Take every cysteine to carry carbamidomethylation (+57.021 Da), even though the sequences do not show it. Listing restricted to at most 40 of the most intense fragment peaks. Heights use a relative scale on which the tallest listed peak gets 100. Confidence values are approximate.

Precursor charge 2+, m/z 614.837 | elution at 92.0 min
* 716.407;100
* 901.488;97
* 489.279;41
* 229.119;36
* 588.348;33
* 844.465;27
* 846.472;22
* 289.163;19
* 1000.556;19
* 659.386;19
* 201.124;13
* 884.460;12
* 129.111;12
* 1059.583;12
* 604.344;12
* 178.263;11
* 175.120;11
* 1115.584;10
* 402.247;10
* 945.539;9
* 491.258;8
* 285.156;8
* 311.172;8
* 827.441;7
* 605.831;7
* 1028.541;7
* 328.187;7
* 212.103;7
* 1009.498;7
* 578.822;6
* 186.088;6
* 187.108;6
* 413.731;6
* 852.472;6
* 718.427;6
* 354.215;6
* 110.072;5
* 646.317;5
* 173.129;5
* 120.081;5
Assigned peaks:
| m/z | ion |
|---|---|
| 175.120 | y1 +R |
| 289.163 | y3 +GG |
| 402.247 | y4 +I |
| 489.279 | y5 +S |
| 588.348 | y6 +V |
| 659.386 | y7 +A |
| 716.407 | y8 +G |
| 844.465 | y9 +Q |
| 901.488 | y10 +G |
| 1000.556 | y11 +V |
| 1115.584 | y12 +D |
| 229.119 | b2 +LD |
| 328.187 | b3 +V |
| 413.731 | y9-H2O^2 |
| 884.460 | y10-NH3 |
| 201.124 | a2 |
| 605.831 | precursor-H2O^2 |
| 186.088 | int(GQ) |
| 187.108 | int(VS) |
| 285.156 | int(VGQ) |
Potential peptides: {"LDVGQGAVSIGGR": 0.99}
PTMs: none
Elemental formula: C51H89N17O18
Calculated monoisotopic mass: 1227.6571 Da
Intensity explained: 75%
Backbone bonds with an ion: 11 of 12
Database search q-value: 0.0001
Protein match: Hypothetical conserved protein (RHE_CH01924, Q2K8X6)
Protein positions: 175-187
Protein's organism: Rhizobium etli
Observed mass: 1227.659 Da
Stretches of unproven order: none
Looks chimeric with: APNVEILSTAGR (2+, m/z 614.34): y5 491.258, y6 604.344, y8 846.472, y9 945.539, y10 1059.583

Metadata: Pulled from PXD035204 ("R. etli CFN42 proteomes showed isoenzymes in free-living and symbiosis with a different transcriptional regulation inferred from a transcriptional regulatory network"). Sampled organism(s): Rhizobium etli CFN 42. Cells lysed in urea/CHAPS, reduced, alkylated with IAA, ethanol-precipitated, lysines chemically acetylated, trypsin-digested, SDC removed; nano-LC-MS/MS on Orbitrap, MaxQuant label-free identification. Recorded for this sample: strain: CFN42; material: free-living cells; setting: free-living culture; time: 6 h growth; medium: minimal medium with ammonium chloride and succinate. Protease used: trypsin. Setup: LTQ, HCD.